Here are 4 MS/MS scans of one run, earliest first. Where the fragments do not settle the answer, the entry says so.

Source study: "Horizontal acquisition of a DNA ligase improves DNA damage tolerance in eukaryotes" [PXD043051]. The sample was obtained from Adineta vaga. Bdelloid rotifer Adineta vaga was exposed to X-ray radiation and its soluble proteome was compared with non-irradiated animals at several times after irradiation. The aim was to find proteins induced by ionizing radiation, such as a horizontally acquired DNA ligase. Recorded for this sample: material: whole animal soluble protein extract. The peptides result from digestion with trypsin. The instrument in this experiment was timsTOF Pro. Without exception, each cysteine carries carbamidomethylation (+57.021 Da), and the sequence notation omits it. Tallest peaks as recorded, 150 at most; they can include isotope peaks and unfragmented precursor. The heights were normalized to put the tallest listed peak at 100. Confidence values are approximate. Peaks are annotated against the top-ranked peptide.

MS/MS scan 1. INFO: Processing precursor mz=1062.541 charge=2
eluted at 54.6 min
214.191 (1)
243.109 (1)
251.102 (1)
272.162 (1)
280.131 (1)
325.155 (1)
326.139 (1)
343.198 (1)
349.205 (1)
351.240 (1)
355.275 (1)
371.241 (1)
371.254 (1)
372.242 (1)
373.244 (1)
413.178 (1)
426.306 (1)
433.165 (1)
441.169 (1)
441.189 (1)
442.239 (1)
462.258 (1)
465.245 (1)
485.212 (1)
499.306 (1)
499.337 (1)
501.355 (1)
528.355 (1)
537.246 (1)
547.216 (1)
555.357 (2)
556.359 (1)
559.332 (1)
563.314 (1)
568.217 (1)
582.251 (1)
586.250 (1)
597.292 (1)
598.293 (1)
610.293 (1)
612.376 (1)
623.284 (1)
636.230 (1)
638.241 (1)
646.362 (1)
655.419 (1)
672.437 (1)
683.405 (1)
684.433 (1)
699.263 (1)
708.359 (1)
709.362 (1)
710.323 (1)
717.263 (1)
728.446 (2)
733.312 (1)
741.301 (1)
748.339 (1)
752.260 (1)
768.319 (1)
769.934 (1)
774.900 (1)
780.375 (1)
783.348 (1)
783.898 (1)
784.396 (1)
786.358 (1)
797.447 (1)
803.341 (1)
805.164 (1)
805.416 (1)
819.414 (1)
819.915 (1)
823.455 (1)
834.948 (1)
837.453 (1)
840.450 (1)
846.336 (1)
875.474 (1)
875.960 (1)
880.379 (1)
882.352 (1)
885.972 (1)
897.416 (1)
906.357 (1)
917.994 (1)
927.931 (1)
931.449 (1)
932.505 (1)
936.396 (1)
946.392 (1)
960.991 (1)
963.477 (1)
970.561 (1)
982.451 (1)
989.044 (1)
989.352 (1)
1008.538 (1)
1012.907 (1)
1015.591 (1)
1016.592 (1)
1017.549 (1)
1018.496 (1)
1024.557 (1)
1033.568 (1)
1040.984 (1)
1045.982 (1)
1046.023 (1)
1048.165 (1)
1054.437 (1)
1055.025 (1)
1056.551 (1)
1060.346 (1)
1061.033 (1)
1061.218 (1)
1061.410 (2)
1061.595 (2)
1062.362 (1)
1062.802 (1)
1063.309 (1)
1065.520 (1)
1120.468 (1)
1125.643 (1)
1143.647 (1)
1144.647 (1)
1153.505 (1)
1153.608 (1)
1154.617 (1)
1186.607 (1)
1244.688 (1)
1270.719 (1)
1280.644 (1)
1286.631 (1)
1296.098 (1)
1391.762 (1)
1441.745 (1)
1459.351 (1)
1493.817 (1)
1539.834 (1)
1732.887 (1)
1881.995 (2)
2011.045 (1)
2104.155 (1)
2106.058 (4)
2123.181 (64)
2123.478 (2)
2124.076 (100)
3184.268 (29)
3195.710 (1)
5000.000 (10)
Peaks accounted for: {"243.11": "b2", "325.16": "b3-NH3", "371.24": "y3", "499.34": "y4", "563.31": "y10-H2O++", "586.25": "b5", "728.45": "y6", "733.31": "b6", "769.93": "y13++", "880.38": "b7", "1015.59": "y9", "1016.59": "y9 M+1", "1125.64": "y10-H2O", "1143.65": "y10", "1244.69": "y11", "1391.76": "y12", "1882.00": "y16", "2124.08": "precursor"}
Interpretation: NQVDEFFTQSSLTQKPVR
Estimated confidence: 60%

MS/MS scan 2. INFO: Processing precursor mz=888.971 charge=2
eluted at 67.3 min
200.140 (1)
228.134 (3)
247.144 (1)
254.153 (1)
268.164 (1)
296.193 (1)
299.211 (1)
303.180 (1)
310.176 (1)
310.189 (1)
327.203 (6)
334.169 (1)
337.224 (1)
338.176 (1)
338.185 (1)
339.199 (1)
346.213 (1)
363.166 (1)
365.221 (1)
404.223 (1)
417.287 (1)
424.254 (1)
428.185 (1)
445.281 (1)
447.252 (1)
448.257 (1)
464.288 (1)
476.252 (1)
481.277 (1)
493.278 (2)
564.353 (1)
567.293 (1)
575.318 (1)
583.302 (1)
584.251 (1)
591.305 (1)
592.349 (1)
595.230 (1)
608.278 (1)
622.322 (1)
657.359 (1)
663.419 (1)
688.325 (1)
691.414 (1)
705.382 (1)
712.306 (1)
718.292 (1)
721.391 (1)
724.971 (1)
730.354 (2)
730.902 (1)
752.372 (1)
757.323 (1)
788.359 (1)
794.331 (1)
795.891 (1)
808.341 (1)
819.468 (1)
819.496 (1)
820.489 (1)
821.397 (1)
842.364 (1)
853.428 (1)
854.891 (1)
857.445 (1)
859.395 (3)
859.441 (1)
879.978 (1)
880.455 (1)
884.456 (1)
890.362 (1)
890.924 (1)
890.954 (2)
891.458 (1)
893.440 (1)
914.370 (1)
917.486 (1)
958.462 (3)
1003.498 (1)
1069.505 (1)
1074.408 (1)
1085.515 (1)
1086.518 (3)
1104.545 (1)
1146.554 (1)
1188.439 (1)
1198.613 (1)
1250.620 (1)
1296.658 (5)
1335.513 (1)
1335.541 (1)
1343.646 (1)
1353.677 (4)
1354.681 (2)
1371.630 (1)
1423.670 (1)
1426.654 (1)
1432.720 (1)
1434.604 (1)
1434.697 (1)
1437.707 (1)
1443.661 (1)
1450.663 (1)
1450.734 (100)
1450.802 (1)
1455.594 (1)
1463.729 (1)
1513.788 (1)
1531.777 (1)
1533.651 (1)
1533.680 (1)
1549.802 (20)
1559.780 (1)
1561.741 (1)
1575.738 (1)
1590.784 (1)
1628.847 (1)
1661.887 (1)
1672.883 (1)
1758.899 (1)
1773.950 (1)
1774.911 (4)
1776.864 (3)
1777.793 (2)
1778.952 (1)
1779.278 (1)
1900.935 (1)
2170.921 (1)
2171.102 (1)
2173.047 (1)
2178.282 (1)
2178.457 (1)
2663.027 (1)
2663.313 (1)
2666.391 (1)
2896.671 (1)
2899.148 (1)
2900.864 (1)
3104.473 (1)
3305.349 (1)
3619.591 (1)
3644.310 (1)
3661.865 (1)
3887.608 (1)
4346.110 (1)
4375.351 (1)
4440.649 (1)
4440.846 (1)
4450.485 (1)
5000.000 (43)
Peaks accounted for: {"200.14": "a2", "228.13": "b2", "268.16": "GPL internal", "299.21": "a3", "303.18": "y2", "310.18": "b3-NH3", "327.20": "b3", "365.22": "PGPL internal", "404.22": "y3", "424.25": "b4", "428.19": "YYT internal", "481.28": "b5", "493.28": "PGPLQ internal", "567.29": "y4", "591.31": "y9-H2O++", "592.35": "PGPLQV internal", "663.42": "a7", "691.41": "b7", "730.35": "y5", "819.47": "b8", "842.36": "y6-NH3", "859.40": "y6", "880.46": "precursor-NH3++", "958.46": "y7", "1069.51": "y8-NH3", "1086.52": "y8", "1296.66": "y10", "1353.68": "y11", "1354.68": "y11 M+1", "1432.72": "y12-H2O", "1450.73": "y12", "1531.78": "y13-H2O", "1549.80": "y13"}
Interpretation: NLVPGPLQVEYYTQR
Estimated confidence: 99%
Modifications: none
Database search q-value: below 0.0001
Residues whose order the peaks leave open: N1-L2, P6-L7, Q14-R15

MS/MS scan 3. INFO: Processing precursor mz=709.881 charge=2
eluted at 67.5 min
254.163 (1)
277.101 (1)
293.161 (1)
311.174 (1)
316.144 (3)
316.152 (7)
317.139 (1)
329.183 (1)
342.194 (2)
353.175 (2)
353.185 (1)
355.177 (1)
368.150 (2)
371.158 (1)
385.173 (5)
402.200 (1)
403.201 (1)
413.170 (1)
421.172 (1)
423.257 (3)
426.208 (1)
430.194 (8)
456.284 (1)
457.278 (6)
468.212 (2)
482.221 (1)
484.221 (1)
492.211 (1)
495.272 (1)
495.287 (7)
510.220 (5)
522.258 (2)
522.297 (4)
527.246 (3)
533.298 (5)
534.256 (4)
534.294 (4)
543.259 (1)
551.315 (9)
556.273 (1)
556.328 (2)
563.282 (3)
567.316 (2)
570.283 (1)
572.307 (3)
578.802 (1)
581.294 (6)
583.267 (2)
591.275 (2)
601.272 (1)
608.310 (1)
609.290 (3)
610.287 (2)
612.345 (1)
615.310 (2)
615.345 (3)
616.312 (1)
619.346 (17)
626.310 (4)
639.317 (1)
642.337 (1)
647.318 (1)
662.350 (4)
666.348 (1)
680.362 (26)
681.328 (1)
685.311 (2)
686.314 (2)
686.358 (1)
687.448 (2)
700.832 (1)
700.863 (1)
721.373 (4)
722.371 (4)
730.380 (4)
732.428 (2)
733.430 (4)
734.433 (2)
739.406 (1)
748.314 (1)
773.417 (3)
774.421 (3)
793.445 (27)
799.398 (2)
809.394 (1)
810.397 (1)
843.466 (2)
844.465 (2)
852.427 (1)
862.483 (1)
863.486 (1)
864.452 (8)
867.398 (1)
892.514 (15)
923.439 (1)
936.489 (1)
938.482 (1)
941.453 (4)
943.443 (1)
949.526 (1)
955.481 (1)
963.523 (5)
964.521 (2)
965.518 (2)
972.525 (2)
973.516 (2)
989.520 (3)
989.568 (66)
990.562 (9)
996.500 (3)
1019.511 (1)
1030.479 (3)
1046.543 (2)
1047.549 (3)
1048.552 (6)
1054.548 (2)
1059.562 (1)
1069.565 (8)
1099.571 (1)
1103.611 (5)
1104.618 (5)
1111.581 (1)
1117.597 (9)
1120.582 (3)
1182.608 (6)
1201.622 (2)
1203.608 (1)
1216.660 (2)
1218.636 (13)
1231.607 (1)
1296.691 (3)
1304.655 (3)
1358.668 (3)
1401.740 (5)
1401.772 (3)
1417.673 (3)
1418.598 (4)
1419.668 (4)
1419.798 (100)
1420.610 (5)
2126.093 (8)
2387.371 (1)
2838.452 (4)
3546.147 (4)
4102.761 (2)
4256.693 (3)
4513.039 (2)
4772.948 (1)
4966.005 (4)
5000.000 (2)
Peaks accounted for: {"311.17": "NPV internal", "316.15": "b3", "402.20": "a4", "413.17": "b4-NH3", "421.17": "EQY internal", "423.26": "y3", "430.19": "b4", "495.29": "y8++", "510.22": "b5-NH3", "527.25": "b5", "534.26": "IEQY internal", "534.29": "y4-NH3", "551.32": "y4", "567.32": "PVIEQ internal", "608.31": "b6-H2O", "609.29": "b6-NH3", "626.31": "b6", "662.35": "y5-H2O", "680.36": "y5", "730.38": "PVIEQY internal", "793.45": "y6", "892.51": "y7", "989.57": "y8", "990.56": "y8 M+1", "996.50": "b9", "1103.61": "y9", "1104.62": "y9 M+1", "1218.64": "y10"}
Interpretation: SLDNPVIEQYLK
Estimated confidence: 99%
Modifications: none
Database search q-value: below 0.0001
Residues whose order the peaks leave open: S1-L2, Y10-K12
Another precursor seems to contribute: LGEAGQEVPEFLK [z=2] - b6 556.27, b7 685.31, y6 732.43, y10 1117.60

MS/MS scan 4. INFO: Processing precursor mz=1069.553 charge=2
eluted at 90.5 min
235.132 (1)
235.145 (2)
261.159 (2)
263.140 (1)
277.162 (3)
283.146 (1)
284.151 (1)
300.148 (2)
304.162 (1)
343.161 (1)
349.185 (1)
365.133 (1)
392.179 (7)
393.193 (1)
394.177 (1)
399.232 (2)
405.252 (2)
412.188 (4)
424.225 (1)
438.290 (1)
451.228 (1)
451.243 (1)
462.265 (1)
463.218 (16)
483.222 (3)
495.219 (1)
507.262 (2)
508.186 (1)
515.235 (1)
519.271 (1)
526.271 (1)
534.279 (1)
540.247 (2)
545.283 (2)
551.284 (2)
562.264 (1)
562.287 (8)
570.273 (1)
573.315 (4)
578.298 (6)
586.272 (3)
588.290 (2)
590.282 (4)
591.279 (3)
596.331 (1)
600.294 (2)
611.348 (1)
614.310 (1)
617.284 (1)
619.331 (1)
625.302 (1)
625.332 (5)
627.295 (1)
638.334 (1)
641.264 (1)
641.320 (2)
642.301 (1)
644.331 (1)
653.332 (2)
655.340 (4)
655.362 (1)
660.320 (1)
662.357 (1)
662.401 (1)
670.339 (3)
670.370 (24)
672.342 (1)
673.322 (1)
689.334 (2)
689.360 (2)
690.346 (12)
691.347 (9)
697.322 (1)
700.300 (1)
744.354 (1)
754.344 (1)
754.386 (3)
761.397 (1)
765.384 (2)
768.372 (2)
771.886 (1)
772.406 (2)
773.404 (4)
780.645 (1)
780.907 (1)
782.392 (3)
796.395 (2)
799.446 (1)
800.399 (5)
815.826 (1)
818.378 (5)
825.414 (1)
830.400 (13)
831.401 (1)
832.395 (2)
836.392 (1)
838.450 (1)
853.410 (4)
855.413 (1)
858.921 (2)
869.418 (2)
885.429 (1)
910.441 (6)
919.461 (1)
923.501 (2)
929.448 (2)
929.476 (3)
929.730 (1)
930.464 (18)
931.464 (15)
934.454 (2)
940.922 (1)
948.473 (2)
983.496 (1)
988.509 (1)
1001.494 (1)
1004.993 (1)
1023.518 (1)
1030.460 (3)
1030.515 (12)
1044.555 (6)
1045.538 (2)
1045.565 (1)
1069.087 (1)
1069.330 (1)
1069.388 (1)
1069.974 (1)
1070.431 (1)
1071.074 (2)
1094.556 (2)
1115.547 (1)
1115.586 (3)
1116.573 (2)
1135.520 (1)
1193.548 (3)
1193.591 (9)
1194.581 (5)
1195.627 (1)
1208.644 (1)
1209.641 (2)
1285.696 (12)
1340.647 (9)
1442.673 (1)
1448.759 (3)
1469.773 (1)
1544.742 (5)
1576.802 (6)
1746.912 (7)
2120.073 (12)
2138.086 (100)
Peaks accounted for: {"235.15": "a2", "263.14": "b2", "304.16": "y2", "392.18": "b3", "451.23": "y3", "463.22": "b4", "562.29": "b5", "570.27": "y4-H2O", "588.29": "y4", "672.34": "b6-H2O", "673.32": "b6-NH3", "689.33": "y5", "690.35": "b6", "691.35": "b6 M+1", "818.38": "y6", "825.41": "a7", "836.39": "b7-NH3", "838.45": "y14++", "853.41": "b7", "910.44": "b8", "929.48": "y16-H2O++", "1023.52": "b9", "1044.56": "y8", "1045.57": "y8 M+1", "1094.56": "b10", "1115.59": "y9", "1285.70": "y11", "1448.76": "y12", "1576.80": "y13", "1746.91": "y15", "2138.09": "precursor"}
Interpretation: YVEAVQYGLAILETHFER
Estimated confidence: 99%
Modifications: none
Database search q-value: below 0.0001
Residues whose order the peaks leave open: Y1-V2, E17-R18
Another precursor seems to contribute: IFYTAGFFYTVCPPAVMR [z=2] - b2 261.16, b3 424.23, y5 573.32, b6 653.33, y6 670.37, b7 800.40, y7 830.40, y9 1030.52, y11 1340.65, y13 1544.74